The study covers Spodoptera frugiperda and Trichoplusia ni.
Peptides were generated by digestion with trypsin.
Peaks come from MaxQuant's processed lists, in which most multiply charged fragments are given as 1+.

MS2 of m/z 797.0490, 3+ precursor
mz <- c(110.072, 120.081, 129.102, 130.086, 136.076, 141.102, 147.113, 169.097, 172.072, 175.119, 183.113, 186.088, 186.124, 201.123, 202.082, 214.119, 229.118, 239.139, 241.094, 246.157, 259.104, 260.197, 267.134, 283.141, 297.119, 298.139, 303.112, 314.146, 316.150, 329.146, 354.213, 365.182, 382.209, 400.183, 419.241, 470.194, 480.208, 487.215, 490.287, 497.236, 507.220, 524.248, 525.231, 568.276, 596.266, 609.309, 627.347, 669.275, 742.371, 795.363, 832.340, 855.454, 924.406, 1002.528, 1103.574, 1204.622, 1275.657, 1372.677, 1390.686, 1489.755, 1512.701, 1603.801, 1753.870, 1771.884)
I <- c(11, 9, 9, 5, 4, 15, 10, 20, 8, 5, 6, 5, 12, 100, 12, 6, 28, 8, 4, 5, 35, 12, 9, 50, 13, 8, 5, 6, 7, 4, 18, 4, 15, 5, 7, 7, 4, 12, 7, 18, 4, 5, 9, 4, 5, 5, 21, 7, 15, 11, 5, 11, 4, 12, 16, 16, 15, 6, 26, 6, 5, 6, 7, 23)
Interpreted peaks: y1 147.113, y2 260.197, y4 490.287, y5 627.347, y6 742.371, y7 855.454, y8 1002.528, y9 1103.574, y10 1204.622, y11 1275.657, y12 1390.686, y13 1489.755, y14 1603.801, y16 1771.884, b2 229.118, b3 316.150, b5 487.215, y1-H2O 129.102, y1-NH3 130.086, y12-H2O 1372.677, y16-H2O 1753.870, b3-H2O 298.139, b5-NH3 470.194, a2 201.123, internal-PA-CO 141.102, internal-PA 169.097, internal-NG 172.072, internal-AN 186.088, internal-NV-CO 186.124, internal-SN 202.082, internal-NV 214.119, internal-SNG-H2O 241.094, internal-SNG 259.104, internal-PAN 283.141, internal-NGM 303.112, internal-NVD 329.146, internal-PANV 382.209, internal-ANVD 400.183, internal-PANVD 497.236, internal-PANVDA 568.276, H immonium 110.072, F immonium 120.081
Peptide candidates: {"DLSNGMPANVDATTFIDHTEIK": "99%"}
Molecular formula: C102H161N27O37S
Monoisotopic mass: 2388.1267 Da
Mass error: -0.7 ppm
Share of listed intensity explained: 81%